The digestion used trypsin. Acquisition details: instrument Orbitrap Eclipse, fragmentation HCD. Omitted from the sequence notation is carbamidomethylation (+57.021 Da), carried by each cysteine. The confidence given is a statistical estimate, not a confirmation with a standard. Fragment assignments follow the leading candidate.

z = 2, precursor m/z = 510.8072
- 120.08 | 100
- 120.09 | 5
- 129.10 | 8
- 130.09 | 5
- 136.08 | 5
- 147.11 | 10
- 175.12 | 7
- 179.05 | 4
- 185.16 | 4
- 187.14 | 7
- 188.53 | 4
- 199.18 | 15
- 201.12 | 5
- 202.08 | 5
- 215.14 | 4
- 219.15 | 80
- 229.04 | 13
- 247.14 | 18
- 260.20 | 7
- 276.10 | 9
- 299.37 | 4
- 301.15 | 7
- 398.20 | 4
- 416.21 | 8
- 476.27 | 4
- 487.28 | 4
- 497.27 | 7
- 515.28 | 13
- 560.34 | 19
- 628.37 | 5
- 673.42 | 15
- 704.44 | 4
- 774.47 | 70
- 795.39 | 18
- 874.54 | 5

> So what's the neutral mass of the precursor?
With 1.00728 as the proton mass, (m/z − 1.00728) × 2 = 1019.600 Da.

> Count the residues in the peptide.
Its length is 9 residues.

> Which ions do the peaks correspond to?
120.08  Imm-F
129.10  y(1)-H2O
130.09  y(1)-NH3
147.11  y(1)
201.12  int VT
202.08  int SN
219.15  a(2)
247.14  b(2)
260.20  y(2)
301.15  int SNV
416.21  int TLSN
560.34  y(5)
673.42  y(6)
774.47  y(7)

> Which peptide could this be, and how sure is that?
- FVTLSNVLK (99%)

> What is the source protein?
Nesprin-1 (SYNE1, Q8NF91), residues 882 to 890.